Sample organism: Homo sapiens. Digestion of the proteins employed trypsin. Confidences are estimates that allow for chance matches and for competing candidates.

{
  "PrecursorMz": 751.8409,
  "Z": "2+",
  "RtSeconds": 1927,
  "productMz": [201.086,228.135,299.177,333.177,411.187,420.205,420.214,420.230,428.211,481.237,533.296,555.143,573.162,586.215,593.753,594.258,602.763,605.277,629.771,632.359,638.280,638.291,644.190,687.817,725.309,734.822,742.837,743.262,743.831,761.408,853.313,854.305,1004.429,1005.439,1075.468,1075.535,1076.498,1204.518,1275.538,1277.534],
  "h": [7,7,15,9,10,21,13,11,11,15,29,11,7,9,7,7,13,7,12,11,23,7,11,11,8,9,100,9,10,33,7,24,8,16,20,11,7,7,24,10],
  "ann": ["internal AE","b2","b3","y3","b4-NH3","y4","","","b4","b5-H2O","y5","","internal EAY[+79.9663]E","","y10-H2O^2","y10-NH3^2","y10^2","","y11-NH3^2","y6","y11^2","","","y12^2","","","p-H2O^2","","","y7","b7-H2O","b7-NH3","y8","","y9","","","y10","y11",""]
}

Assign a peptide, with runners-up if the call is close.
QVAEAY[+79.9663]EVLSDAK
Estimated confidence: confident, 99%

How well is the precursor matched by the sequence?
Theoretical m/z 751.8424; mass error -1.9 ppm.

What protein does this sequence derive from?
DnaJ homolog subfamily B member 6 (DNAJB6, O75190), residues 48 to 60; number of other genes with the same peptide: 1.